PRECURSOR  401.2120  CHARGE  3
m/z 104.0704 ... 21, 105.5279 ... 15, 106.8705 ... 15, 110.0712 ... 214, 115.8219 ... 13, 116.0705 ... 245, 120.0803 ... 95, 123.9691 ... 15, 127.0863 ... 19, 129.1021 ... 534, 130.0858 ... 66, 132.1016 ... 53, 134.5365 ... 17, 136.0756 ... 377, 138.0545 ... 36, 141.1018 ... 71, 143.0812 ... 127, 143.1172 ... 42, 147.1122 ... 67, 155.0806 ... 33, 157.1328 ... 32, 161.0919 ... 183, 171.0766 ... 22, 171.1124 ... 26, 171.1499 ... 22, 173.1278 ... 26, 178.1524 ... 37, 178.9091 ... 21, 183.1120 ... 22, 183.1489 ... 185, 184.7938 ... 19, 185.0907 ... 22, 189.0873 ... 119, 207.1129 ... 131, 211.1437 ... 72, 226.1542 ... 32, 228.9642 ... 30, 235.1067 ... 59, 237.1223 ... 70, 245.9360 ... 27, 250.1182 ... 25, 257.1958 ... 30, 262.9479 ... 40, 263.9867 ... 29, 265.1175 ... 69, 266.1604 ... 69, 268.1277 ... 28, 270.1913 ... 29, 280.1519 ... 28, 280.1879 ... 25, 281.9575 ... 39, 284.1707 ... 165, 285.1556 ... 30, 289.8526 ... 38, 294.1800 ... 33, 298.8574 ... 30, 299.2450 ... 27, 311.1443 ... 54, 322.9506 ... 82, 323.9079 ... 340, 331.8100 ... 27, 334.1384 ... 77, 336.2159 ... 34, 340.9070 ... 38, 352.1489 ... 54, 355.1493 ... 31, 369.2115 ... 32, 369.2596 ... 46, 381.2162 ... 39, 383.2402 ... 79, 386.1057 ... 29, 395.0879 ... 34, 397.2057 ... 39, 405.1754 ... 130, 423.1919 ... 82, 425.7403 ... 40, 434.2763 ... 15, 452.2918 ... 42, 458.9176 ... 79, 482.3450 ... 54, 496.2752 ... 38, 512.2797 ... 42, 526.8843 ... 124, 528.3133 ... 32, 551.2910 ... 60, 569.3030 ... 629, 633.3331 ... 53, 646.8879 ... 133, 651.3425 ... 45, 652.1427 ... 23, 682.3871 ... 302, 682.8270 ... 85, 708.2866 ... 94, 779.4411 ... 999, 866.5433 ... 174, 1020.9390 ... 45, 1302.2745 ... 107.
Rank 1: STYAPIGEVHK
Reliability: 99%
Elemental formula: C54H84N14O17
Monoisotopic mass: 1200.6139 Da
Share of listed intensity explained: 61%
Bonds covered: 9 of 10
Species: Homo sapiens
Observed mass: 1200.614 Da
Identified fragments:
* 147.1122 = y(1)
* 284.1707 = y(2)
* 383.2402 = y(3)
* 512.2797 = y(4)
* 569.3030 = y(5)
* 285.1556 = y(5)²⁺
* 682.3871 = y(6)
* 779.4411 = y(7)
* 425.7403 = y(8)²⁺
* 189.0873 = b(2)
* 352.1489 = b(3)
* 423.1919 = b(4)
* 633.3331 = b(6)
* 129.1021 = y(1)-H2O
* 130.0858 = y(1)-NH3
* 266.1604 = y(2)-H2O
* 551.2910 = y(5)-H2O
* 381.2162 = y(7)-H2O²⁺
* 171.0766 = b(2)-H2O
* 334.1384 = b(3)-H2O
* 405.1754 = b(4)-H2O
* 161.0919 = a(2)
* 143.1172 = internal IG-CO
* 171.1124 = internal IG
* 183.1489 = internal PI-CO
* 207.1129 = internal YA-CO
* 211.1437 = internal PI
* 235.1067 = internal YA
* 237.1223 = internal TY-CO
* 265.1175 = internal TY
* 397.2057 = internal PIGE
* 496.2752 = internal PIGEV
* 110.0712 = imm(H)
* 136.0756 = imm(Y)

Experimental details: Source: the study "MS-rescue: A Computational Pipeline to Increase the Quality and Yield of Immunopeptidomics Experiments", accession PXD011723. The sample is from Homo sapiens. Proteolytic digestion was not part of the sample preparation. Instrument: Orbitrap Fusion Lumos.